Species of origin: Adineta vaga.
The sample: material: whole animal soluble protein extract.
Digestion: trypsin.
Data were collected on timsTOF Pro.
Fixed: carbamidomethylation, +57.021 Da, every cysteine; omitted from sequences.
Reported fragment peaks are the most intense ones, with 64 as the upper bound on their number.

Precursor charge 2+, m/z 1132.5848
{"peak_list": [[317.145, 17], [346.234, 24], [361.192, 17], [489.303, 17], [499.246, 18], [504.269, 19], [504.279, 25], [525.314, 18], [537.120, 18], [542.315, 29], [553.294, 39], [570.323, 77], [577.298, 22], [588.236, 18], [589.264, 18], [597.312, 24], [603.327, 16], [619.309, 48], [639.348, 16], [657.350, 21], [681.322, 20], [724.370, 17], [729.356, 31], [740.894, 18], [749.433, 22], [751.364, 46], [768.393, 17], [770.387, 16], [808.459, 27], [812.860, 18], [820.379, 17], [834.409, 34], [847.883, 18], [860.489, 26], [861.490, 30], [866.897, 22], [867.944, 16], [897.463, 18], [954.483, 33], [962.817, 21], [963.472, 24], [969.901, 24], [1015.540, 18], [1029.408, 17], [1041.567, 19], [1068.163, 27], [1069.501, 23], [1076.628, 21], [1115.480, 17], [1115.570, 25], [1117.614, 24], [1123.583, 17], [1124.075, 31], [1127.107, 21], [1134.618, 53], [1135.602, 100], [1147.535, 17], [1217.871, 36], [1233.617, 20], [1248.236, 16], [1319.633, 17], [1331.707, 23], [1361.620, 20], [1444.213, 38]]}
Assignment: SGVINVSEFVDAWLKDESIR
Reliability: highly likely
Also possible: none close
Calculated monoisotopic mass: 2263.1485 Da
Bond coverage: 8 of 19
Neutral mass: 2263.155 Da
Annotated peaks: y4 504.279, y5 619.309, y7 860.489, y9 1117.614, y11 1331.707, y15^2 897.463, y16^2 954.483, b6 570.323, b6-NH3 553.294, b7-H2O 639.348, b8-H2O 768.393, prec-H2O^2 1123.583, prec-NH3^2 1124.075